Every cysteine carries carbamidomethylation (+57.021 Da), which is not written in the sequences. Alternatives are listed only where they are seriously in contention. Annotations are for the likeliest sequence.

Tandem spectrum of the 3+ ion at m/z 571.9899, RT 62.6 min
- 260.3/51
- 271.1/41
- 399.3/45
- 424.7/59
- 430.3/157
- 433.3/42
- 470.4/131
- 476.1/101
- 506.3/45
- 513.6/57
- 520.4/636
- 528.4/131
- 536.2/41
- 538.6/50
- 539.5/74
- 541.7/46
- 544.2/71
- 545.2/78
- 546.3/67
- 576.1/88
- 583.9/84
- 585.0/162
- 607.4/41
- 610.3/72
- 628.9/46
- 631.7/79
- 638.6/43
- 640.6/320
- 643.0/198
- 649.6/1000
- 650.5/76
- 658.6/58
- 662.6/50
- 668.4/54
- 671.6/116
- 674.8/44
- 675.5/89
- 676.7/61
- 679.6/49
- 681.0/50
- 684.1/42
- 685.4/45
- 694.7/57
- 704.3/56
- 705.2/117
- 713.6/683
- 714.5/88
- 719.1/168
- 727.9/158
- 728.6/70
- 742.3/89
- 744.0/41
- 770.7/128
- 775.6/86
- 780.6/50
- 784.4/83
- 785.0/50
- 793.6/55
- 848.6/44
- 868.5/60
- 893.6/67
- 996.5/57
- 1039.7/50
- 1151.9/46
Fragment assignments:
  649.6 y11++
  713.6 y12++
  520.4 y9++
  640.6 y11-H2O++
  643.0 b10++
  719.1 b12-H2O++
  585.0 y10++
  727.9 b12++
  430.3 y4+
  671.6 b11++
  476.1 y12+++
  675.5 b5+
  775.6 b13-H2O++
  784.4 b13++
  545.2 y5+
  260.3 y2+
  1039.7 y9+
  271.1 b2-H2O+
Suggested sequence: (+27.99)-FLKEEPQRLDGLLK [0.85]
Molecular formula: C78H128N20O23
Calculated monoisotopic mass: 1712.9461 Da
Precursor error: +1.0 ppm
Matched intensity: 59%
Cleavages seen: 9 of 13
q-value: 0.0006
Observed mass: 1712.948 Da
Stretches of unproven order: F1-L2, P6-L9

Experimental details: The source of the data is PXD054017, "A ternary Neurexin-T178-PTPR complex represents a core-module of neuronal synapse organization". Species listed for the study: Mus musculus and Rattus norvegicus. Sample details: material: brain membrane fraction; treatment: affinity purification with anti-RTN4R; method: Orbitrap Elite, CID top10. Proteins were proteolysed with trypsin. Fragment m/z values are accurate only to about 0.5.